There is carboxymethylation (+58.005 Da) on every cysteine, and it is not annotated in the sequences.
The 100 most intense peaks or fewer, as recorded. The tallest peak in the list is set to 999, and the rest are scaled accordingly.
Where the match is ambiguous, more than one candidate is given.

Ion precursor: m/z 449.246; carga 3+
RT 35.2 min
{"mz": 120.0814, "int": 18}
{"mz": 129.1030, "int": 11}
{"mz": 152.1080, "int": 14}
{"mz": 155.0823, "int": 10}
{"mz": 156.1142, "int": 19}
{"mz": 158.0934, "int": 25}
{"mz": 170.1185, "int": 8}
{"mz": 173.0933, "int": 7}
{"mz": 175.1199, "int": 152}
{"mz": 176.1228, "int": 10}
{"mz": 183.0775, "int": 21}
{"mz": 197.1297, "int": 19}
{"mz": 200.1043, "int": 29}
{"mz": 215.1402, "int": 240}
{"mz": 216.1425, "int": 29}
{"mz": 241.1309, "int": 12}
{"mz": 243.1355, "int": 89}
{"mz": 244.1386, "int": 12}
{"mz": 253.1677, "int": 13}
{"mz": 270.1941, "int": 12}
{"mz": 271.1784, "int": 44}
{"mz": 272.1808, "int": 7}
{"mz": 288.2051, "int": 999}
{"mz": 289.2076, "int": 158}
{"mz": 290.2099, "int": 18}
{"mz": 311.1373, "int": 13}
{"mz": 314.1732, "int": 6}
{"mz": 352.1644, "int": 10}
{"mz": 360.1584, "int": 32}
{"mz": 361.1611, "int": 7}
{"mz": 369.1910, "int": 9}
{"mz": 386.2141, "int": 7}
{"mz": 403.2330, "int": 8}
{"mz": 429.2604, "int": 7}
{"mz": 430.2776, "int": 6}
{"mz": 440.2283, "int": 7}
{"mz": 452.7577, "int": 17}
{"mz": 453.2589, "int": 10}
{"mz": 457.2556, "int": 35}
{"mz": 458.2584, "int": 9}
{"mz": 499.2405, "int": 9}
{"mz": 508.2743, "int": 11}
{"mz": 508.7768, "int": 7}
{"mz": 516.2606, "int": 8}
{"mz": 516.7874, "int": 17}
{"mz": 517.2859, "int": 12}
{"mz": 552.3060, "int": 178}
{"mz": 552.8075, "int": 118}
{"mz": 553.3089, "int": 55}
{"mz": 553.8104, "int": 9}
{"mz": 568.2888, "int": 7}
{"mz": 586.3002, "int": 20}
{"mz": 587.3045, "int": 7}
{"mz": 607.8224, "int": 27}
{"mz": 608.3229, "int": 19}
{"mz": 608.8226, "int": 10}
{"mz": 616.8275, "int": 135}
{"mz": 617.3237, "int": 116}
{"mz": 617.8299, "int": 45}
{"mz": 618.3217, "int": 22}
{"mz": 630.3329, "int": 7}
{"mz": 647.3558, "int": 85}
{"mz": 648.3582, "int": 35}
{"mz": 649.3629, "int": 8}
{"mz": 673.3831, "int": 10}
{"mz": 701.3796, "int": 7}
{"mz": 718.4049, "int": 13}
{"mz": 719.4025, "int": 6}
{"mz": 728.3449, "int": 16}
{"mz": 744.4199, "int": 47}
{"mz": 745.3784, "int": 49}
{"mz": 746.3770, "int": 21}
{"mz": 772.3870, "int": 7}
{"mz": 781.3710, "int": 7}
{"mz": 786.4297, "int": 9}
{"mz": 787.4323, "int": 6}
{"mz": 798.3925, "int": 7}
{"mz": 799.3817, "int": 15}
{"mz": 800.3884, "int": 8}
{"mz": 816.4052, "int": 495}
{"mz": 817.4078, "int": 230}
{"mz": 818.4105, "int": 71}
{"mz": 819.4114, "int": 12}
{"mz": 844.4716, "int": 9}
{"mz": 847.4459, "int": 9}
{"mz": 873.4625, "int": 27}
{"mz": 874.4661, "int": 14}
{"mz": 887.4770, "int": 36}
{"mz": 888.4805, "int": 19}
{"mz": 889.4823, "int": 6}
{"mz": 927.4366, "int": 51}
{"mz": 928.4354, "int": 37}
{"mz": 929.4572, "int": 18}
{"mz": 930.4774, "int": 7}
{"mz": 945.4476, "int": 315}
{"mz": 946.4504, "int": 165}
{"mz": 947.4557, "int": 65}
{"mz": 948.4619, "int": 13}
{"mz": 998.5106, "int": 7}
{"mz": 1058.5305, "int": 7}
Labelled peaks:
288.2051 y2
215.1402 a2
552.3060 y9²⁺
289.2076 y2 13C
175.1199 y1
616.8275 y10²⁺
552.8075 y9²⁺ 13C
617.3237 y10²⁺ 13C
243.1355 b2
647.3558 y5
553.3089 y9²⁺ 13C2
617.8299 y10²⁺ 13C2
271.1784 y2-NH3
887.4770 y7-NH3
648.3582 y5 13C
457.2556 int(AQTR)
360.1584 int(PFD)
216.1425 a2 13C
200.1043 int(AQ)
607.8224 y10-H2O²⁺
158.0934 y1-NH3
608.3229 y10-H2O²⁺ 13C
888.4805 y7-NH3 13C
290.2099 y2 13C2
120.0814 immonium F
516.7874 y8²⁺
452.7577 y7²⁺
270.1941 y2-H2O
517.2859 y8²⁺ 13C
244.1386 b2 13C
508.2743 y8-NH3²⁺
453.2589 y7²⁺ 13C
176.1228 y1 13C
608.8226 y10-H2O²⁺ 13C2
553.8104 y9²⁺ 13C3
786.4297 y6-NH3
458.2584 int(AQTR) 13C
403.2330 y3
516.2606 int(RPFD)
649.3629 y5 13C2
272.1808 y2-NH3 13C
630.3329 y5-NH3
1058.5305 b9
361.1611 int(PFD) 13C
508.7768 y8-NH3²⁺ 13C
889.4823 y7-NH3 13C2
314.1732 b3
787.4323 y6-NH3 13C
Ranked matches: {"LEAQTRPFDIR": 0.99}
Modifications: none
Share of listed intensity explained: 59%
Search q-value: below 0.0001
Stretches of unproven order: T5-R6, P7-F8

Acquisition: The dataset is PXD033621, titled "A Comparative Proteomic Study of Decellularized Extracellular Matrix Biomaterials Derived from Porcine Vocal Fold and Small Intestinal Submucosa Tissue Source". organism=Sus scrofa. Sample details: material: vocal fold; treatment: decellularized. The protease used was trypsin. Instrument | Orbitrap Fusion.